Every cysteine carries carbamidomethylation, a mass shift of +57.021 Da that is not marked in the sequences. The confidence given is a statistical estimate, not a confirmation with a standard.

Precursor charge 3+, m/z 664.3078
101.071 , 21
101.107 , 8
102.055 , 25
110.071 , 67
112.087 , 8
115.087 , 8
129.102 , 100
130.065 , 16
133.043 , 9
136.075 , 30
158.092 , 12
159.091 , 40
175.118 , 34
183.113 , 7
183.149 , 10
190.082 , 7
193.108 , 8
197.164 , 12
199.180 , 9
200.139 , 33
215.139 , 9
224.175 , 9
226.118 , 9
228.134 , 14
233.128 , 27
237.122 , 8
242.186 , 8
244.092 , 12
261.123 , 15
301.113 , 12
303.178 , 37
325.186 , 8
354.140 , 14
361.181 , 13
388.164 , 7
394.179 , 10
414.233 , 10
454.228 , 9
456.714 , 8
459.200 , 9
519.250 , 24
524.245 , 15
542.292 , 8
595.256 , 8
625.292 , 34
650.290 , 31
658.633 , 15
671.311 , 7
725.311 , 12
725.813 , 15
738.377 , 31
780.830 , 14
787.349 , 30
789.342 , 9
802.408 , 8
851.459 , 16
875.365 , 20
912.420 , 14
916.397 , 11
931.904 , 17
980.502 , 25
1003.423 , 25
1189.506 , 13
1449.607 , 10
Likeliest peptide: KLGDQPYWSEHMSEQR
ID confidence: 99%
Modified residues: none; Formula: C86H127N25O28S; Mass error: +0.6 ppm; Explained intensity: 61%; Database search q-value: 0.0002; Protein's organism: Brugia malayi
Annotated peaks:
110.071  imm. H
159.091  imm. W
303.178  y2
175.118  y1
650.290  y5
787.349  y6
136.075  imm. Y
233.128  int(PY-CO)
102.055  imm. E
1003.423  y8
519.250  y4
101.071  imm. Q
875.365  y14++
931.904  y15++
261.123  int(PY)
725.813  y11++ isotope
658.633  parent-NH3+++
780.830  y12-NH3++
354.140  int(SEH)
1189.506  y9
725.311  y11++
244.092  int(DQ)
301.113  int(GDQ)
158.092  y1-NH3
916.397  y7
394.179  y6++
414.233  b4
1449.607  y11
224.175  b2-H2O
789.342  y12++
226.118  int(QP)
542.292  b5
112.087  imm. R-NH3
101.107  a1
595.256  y9++
802.408  b7
242.186  b2
671.311  b11++

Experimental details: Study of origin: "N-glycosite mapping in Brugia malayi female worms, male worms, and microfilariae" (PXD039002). Species: Brugia malayi. Sample details: material: whole worms; time: adult male; treatment: PNGase F deglycosylation in 18O water; extract: total tryptic peptides (no enrichment). Cleaved with trypsin. Acquisition was done on Q Exactive.